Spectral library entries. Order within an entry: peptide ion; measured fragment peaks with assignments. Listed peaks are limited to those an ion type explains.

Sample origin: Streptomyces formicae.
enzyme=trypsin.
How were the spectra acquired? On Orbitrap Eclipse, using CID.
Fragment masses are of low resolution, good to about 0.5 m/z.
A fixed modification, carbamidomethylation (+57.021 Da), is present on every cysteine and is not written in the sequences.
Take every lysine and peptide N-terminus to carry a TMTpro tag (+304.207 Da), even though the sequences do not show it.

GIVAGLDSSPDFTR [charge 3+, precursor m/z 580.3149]
• 276.14|36 [y2]
• 318.11|43 [y5^2]
• 323.18|93 [b4^2]
• 351.69|214 [b5^2]
• 408.34|619 [b6^2]
• 462.67|24 [y8^2]
• 465.79|151 [b7^2]
• 475.28|90 [b2]
• 476.21|22 [b2 iso1]
• 500.24|101 [b8-H2O^2]
• 509.31|397 [b8^2]
• 538.69|115 [y10-H2O^2]
• 543.82|999 [b9-H2O^2]
• 547.75|88 [y10^2]
• 552.76|227 [b9^2]
• 574.40|169 [b3]
• 635.25|909 [y5]
• 636.25|176 [y5 iso1]
• 645.43|249 [b4]
• 646.31|45 [b4 iso1]
• 702.41|486 [b5]
• 703.35|102 [b5 iso1]
• 722.30|287 [y6]
• 723.18|57 [y6 iso1]
• 732.48|61 [b12^2]
• 782.85|34 [b13^2]
• 792.37|39 [y7-NH3]
• 809.36|269 [y7]
• 810.31|72 [y7 iso1]
• 815.56|58 [b6]
• 816.49|16 [b6 iso1]
• 906.39|119 [y8-H2O]
• 907.25|46 [y8-H2O iso1]
• 924.38|311 [y8]
• 925.32|89 [y8 iso1]
• 930.59|24 [b7]
ID confidence: high

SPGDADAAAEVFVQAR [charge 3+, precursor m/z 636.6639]
• 228.12|41 [y2-H2O]
• 246.14|149 [y2]
• 356.18|26 [y3-H2O]
• 374.20|338 [y3]
• 375.23|53 [y3 iso1]
• 392.30|84 [b1]
• 460.23|118 [y8^2]
• 473.27|483 [y4]
• 474.22|74 [y4 iso1]
• 495.38|999 [b8^2]
• 530.70|721 [b9^2]
• 595.28|620 [b10^2]
• 603.28|36 [y5-NH3]
• 620.35|642 [y5]
• 621.31|188 [y5 iso1]
• 644.84|394 [b11^2]
• 661.30|19 [b4]
• 718.38|704 [b12^2]
• 719.44|333 [y6]
• 720.33|126 [y6 iso1]
• 767.88|595 [b13^2]
• 847.42|47 [b6]
• 848.50|310 [y7]
• 849.45|91 [y7 iso1]
• 867.38|237 [b15^2]
• 902.49|33 [y8-NH3]
• 918.42|81 [b7]
• 919.53|245 [y8]
• 920.36|83 [y8 iso1]
• 989.48|105 [b8]
• 1288.54|21 [b11]
ID confidence: high

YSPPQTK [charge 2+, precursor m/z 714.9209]
• 437.74|167 [y5^2]
• 440.27|123 [a1]
• 451.31|131 [y1]
• 468.26|597 [b1]
• 469.15|44 [b1 iso1]
• 481.25|26 [y6^2]
• 527.28|52 [a2]
• 552.39|161 [y2]
• 555.29|822 [b2]
• 556.20|57 [b2 iso1]
• 652.32|37 [b3]
• 680.30|110 [y3]
• 705.90|335 [p-H2O^2]
• 777.47|167 [y4]
• 778.30|25 [y4 iso1]
• 874.58|999 [y5]
• 875.51|105 [y5 iso1]
• 877.45|125 [b5]
• 878.43|12 [b5 iso1]
• 961.56|681 [y6]
• 962.60|103 [y6 iso1]
• 978.45|64 [b6]
ID confidence: high